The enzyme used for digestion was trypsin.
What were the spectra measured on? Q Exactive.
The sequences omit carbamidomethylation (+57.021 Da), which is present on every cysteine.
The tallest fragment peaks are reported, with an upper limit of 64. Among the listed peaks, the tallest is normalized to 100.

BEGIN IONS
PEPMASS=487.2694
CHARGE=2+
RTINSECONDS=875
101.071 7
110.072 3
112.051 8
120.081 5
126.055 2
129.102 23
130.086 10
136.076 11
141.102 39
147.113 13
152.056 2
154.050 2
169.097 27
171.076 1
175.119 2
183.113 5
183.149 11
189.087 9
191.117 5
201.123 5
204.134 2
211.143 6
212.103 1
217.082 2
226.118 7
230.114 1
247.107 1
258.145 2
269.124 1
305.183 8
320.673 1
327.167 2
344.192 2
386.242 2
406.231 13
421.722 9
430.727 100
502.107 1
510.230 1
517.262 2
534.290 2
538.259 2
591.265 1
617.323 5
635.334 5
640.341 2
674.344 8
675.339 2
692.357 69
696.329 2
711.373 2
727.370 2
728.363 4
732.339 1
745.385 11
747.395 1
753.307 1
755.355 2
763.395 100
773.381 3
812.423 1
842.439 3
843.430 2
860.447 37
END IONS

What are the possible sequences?
IPAGTQTGTK
Probability correct: 0.99

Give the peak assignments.
y_1 147.113, y_3 305.183, y_4 406.231, y_5 534.290, y_6 635.334, y_7 692.357, y_8 763.395, y_9 860.447, y_9++ 430.727, b_2 211.143, y_1-H2O 129.102, y_1-NH3 130.086, y_5-NH3 517.262, y_6-H2O 617.323, y_7-H2O 674.344, y_8-H2O 745.385, y_9-H2O 842.439, y_9-NH3 843.430, y_9-H2O++ 421.722, a_2 183.149, int(PA-CO) 141.102, int(PA) 169.097, int(TQ-H2O) 212.103, int(PAG) 226.118, int(TQ) 230.114, int(PAGT) 327.167, immonium Q 101.071

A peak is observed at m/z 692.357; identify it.
It is y_7 at m/z 692.357: the last 7 residues (GTQTGTK), charge 1+.

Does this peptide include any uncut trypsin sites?
Missed cleavages: none.

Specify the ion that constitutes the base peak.
The annotation at m/z 430.727 is y_9++, which stands for the last 9 residues (PAGTQTGTK), charge 2+.

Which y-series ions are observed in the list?
y1, y3, y4, y5, y6, y7, y8 and y9.